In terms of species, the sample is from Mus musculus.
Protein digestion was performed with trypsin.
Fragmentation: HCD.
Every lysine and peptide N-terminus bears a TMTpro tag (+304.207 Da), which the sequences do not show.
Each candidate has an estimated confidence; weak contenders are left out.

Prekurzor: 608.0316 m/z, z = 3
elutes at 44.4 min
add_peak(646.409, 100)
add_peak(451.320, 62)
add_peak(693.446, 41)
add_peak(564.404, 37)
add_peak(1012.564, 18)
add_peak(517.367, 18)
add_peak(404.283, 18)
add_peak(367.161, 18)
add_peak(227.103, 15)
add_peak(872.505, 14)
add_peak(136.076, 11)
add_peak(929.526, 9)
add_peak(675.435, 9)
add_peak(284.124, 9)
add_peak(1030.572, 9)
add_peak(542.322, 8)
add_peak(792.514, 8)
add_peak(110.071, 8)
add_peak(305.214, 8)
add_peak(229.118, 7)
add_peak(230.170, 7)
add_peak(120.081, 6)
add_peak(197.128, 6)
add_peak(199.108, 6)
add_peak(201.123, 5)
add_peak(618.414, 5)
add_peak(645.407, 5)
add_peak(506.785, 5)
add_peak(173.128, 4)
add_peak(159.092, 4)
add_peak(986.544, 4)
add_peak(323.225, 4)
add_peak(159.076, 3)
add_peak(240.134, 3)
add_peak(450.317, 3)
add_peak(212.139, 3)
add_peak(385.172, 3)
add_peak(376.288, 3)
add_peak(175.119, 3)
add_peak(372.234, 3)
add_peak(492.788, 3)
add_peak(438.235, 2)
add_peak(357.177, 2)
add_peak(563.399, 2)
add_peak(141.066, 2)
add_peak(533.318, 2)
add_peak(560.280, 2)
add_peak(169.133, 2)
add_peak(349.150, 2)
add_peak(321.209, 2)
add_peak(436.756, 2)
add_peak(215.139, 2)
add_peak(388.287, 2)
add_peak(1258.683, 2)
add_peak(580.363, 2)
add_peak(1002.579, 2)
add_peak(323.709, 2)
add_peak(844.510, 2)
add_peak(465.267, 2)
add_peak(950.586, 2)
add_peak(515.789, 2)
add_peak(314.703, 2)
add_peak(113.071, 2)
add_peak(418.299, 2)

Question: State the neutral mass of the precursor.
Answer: 1821.073 Da, calculated as (m/z − 1.00728) × 3.

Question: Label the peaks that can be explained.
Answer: y1 (451.320), y2 (564.404), y3 (693.446), y4 (792.514), y6 (950.586), b1 (404.283), b2 (517.367), b3 (646.409), b5 (872.505), b6 (929.526), b7 (1030.572), b9 (1258.683), y3-H2O (675.435), b7-H2O (1012.564), a1 (376.288), a3 (618.414), a5 (844.510), a7 (1002.579), internal GT-H2O (141.066), internal GT (159.076), internal TV-CO (173.128), internal EP-CO (199.108), internal TV (201.123), internal EP (227.103), internal VE (229.118), internal PEG (284.124), internal PEGT (385.172), tag ion (305.214)

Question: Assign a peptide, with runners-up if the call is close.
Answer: VLEPEGTVEIK (very strong, 99%)

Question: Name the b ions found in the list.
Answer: b1, b2, b3, b5, b6, b7 and b9.